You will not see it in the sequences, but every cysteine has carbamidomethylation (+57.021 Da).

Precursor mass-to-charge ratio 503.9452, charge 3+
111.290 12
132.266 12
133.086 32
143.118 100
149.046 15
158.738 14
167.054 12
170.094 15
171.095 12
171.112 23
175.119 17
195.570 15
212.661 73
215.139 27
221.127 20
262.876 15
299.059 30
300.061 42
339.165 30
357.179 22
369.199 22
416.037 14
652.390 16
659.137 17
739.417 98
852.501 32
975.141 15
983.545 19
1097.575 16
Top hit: AVELNMISLK[Acetyl]GHR
ID confidence: confident, 99%
PTMs: acetylation on K10; Chemical formula: C65H112N20O19S; Theoretical neutral mass: 1508.8133 Da; Precursor error: +0.3 ppm; Protein match: Phosphoserine aminotransferase (Psat1, Q99K85); Protein positions: 324-336; Taxon: Mus musculus
Annotated peaks:
111.290 12 ?
132.266 12 ?
133.086 32 ?
143.118 100 a_2
149.046 15 ?
158.738 14 ?
167.054 12 ?
170.094 15 ?
171.095 12 ?
171.112 23 b_2
175.119 17 y_1
195.570 15 ?
212.661 73 ?
215.139 27 ?
221.127 20 ?
262.876 15 ?
299.059 30 ?
300.061 42 ?
339.165 30 internal ELN-H2O
357.179 22 internal ELN
369.199 22 y_3
416.037 14 ?
652.390 16 y_5
659.137 17 ?
739.417 98 y_6
852.501 32 y_7
975.141 15 ?
983.545 19 y_8
1097.575 16 y_9

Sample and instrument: This sample is of Mus musculus origin. Sample conditions: strain: 3T3-L1; material: differentiating adipocyte cells; extract: acetyl-lysine peptide immunoaffinity enrichment. Protein digestion was performed with trypsin. Source instrument: Q Exactive HF.